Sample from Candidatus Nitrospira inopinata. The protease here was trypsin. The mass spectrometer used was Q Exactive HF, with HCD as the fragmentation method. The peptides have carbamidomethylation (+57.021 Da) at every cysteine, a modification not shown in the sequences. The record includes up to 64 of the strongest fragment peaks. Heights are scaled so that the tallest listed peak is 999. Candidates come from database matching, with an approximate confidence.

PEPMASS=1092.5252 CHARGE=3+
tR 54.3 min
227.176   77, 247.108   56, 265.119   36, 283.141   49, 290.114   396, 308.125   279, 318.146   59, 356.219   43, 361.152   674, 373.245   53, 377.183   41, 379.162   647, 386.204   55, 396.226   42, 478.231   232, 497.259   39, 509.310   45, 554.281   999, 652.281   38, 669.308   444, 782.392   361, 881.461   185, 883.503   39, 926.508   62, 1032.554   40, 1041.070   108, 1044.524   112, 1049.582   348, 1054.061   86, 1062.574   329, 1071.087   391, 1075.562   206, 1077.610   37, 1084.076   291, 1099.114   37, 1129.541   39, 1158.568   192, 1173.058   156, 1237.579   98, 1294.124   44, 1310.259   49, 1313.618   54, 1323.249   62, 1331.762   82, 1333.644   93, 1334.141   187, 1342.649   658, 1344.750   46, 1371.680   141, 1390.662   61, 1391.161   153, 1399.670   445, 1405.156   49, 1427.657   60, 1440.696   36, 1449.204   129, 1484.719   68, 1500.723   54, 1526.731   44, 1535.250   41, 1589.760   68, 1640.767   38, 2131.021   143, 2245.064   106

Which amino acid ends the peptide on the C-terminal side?
Arginine, i.e. R.

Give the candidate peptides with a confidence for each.
[+43.0058]-YTAVNPLESASRQEWEGGVNYVIDGHNAR
Assignment confidence: 90%

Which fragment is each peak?
290.114 (b2-H2O), 308.125 (b2), 361.152 (b3-H2O), 377.183 (int VNY), 379.162 (b3), 386.204 (int TAVN), 478.231 (b4), 497.259 (y4), 554.281 (y5), 652.281 (y6-NH3), 669.308 (y6), 782.392 (y7), 881.461 (y8), 1044.524 (y9), 1129.541 (y20++), 1158.568 (y10), 1173.058 (y21++), 1237.579 (y22++), 1294.124 (y23++), 1333.644 (y24-H2O++), 1334.141 (y24-NH3++), 1342.649 (y24++), 1371.680 (y13), 1390.662 (y25-H2O++), 1391.161 (y25-NH3++), 1399.670 (y25++), 1440.696 (y26-NH3++), 1449.204 (y26++), 1484.719 (y27++), 1500.723 (y14), 1526.731 (y28-NH3++), 1535.250 (y28++), 1589.760 (b14)

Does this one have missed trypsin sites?
Count: 1. Location: after R12.

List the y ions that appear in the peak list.
y4, y5, y6, y7, y8, y9, y10, y13, y14, y20, y21, y22, y23, y24, y25, y26, y27 and y28.

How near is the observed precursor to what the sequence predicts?
Calculation gives m/z 1092.5203, hence an error of +4.5 ppm.